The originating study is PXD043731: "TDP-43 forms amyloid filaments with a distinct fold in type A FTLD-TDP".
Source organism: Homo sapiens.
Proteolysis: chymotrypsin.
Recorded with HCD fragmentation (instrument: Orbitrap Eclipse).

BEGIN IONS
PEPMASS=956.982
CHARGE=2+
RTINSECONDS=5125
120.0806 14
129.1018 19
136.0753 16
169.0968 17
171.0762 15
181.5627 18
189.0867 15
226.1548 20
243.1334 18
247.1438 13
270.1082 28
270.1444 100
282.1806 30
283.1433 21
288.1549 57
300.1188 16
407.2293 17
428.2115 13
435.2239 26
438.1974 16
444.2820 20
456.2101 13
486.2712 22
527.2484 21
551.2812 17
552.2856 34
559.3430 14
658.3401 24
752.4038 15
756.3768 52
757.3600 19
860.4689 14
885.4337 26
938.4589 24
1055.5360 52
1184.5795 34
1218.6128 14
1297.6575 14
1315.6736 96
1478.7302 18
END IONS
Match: STVFYPSDGVATEKAVEL
How sure: 0.90
Chemical formula: C86H133N19O30
Theoretical neutral mass: 1911.9466 Da
Share of listed intensity explained: 52%
Protein match: Transketolase (TKT, P29401)
Protein positions: 443-460
Taxon: Homo sapiens
Peptide ends: one end was not made by the enzyme
Peaks accounted for: y5 559.34, y8 860.47, y12 1218.61, y13 1315.67, y13++ 658.34, y14 1478.73, b2 189.09, b3 288.15, b4 435.22, y2-H2O 243.13, y13-H2O 1297.66, b2-H2O 171.08, b3-H2O 270.14, a4 407.23, internal VF 247.14, internal PSD 300.12, internal PSDGV 456.21, internal PSDGVA 527.25, immonium F 120.08, immonium Y 136.08